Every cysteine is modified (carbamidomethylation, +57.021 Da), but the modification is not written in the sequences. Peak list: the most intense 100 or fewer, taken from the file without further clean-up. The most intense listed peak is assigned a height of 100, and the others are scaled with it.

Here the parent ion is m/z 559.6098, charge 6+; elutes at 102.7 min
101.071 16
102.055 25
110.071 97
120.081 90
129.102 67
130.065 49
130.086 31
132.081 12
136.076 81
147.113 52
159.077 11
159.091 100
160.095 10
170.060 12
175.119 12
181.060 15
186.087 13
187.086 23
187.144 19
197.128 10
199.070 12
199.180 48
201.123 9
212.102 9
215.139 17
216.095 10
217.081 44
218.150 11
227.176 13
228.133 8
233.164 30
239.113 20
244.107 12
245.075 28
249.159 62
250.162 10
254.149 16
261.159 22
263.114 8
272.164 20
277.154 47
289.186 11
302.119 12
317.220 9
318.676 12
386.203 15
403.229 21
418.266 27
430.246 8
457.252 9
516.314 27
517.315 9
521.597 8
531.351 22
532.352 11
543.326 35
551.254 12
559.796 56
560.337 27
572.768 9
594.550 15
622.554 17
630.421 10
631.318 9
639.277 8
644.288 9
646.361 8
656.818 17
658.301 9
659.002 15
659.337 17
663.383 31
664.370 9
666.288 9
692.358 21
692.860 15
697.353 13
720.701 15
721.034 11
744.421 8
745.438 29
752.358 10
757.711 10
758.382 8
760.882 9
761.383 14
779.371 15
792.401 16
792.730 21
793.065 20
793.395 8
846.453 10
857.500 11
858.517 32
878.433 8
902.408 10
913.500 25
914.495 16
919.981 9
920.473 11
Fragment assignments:
147.113: y1 +K
317.220: y3 +GL
418.266: y4 +T
531.351: y5 +I
630.421: y6 +V
745.438: y7 +D
692.358: y12 2+
760.882: y13 2+ +H
659.002: y17 3+
720.701: y19 3+ +AN
792.401: y21 3+ +SQ
277.154: b2 +IY
129.102: y1-H2O
130.086: y1-NH3
201.123: y4-NH3 2+
249.159: a2
101.071: Q immonium
102.055: E immonium
110.071: H immonium
120.081: F immonium
136.076: Y immonium
159.091: W immonium
160.095: W immonium M+1
250.162: a2 M+1
532.352: y5 M+1
659.337: y17 3+ M+1
692.860: y12 2+ M+1
721.034: y19 3+ M+1
761.383: y13 2+ M+1
792.730: y21 3+ M+1
793.065: y21 3+ M+2
793.395: y21 3+ M+3
Proposed sequence: IYLTGWDESQANHFAVHHDEEKDVITGLK
Match confidence: 99%
Modifications: none | Monoisotopic mass: 3351.6160 Da | Error: -0.3 ppm | Intensity explained: 47% | Bond coverage: 12 of 28 | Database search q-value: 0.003 | Measured neutral mass: 3351.615 Da | Specificity: one end was not made by the enzyme | Stretches of unproven order: I1-Y2, L3-E8, S9-Q10, A11-N12, H13-V16, H18-K22, G27-L28

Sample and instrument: This sample is of Mus musculus origin. Proteins were proteolysed with trypsin.